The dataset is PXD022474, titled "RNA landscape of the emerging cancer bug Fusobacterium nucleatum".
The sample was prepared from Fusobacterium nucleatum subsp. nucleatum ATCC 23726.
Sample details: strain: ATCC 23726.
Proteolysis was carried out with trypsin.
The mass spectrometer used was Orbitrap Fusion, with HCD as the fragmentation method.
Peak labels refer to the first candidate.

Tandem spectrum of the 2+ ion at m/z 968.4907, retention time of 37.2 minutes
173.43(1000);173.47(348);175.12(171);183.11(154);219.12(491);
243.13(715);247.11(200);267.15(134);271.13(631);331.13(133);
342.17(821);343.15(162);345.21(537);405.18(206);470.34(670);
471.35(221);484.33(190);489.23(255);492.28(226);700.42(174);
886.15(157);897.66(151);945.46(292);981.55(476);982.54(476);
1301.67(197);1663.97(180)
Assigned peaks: y4 470.34, y6 +TE 700.42, b2 +[Acetyl]-DI 271.13, b3 +A 342.17, b4 +F 489.23, a2 243.13, int(TND) 331.13
Proposed sequence: [Acetyl]-DIAFFATNDAQTEPLLK, 35%
Neutral mass: 1934.967 Da